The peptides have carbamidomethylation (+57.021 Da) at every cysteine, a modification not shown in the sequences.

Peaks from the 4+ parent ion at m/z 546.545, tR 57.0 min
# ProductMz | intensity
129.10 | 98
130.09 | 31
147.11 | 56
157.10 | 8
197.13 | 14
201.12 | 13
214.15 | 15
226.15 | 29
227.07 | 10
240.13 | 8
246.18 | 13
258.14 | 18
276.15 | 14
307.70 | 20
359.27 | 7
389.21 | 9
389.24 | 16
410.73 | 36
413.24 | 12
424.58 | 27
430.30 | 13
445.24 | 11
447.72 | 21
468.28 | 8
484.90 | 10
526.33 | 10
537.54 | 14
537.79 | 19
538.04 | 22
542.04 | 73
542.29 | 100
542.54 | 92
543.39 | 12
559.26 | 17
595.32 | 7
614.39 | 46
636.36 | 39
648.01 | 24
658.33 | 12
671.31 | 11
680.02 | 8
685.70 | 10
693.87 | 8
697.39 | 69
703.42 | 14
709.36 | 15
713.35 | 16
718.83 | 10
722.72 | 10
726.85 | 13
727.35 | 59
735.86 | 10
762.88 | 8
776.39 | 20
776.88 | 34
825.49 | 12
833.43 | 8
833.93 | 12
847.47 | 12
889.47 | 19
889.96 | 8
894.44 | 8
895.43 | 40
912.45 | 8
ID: QLVRDNADLRCEVPKLEK 99%
Modifications: only the fixed ones
Molecular formula: C92H159N29O30S
Explained intensity: 69%
Bonds covered: 10 of 17
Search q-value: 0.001
Protein: Kinesin-like protein (LOC113504608, A0A7E5WR31)
Species: Trichoplusia ni
Order taken from the database: V3-A7, L9-E12
Fragment assignments:
precursor-NH3^4	542.29
y1-H2O	129.10
precursor-NH3^4 M+1	542.54
precursor-H2O^4	542.04
b12-NH3^2	727.35
y1	147.11
y5	614.39
b8-NH3	895.43
y10^2	636.36
b13-NH3^2	776.88
y1-NH3	130.09
internal PK	226.15
y10^3	424.58
y16^3	648.01
b8-H2O^2	447.72
y5^2	307.70
b13-H2O^2	776.39
y2-H2O	258.14
internal LRCE	559.26
y3	389.24
a2	214.15
b6-NH3	709.36
internal VP	197.13
y2	276.15
b12-H2O^2	726.85
b14^2	833.93
y17^3	685.70
b12^2	735.86
b8	912.45
y11^2	693.87
internal PKLE	468.28
b8-H2O	894.44
b5-NH3	595.32

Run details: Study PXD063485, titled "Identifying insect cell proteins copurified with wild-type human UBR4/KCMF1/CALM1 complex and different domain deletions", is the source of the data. The sample derives from Trichoplusia ni. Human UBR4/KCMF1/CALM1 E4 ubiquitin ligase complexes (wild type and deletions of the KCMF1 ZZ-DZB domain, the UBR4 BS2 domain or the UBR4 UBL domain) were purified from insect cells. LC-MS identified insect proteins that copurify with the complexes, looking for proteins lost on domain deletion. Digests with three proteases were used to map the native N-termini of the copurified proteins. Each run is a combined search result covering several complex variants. Enzymatic digestion was performed using trypsin. Note that the data were acquired on Orbitrap Exploris 480 with HCD fragmentation.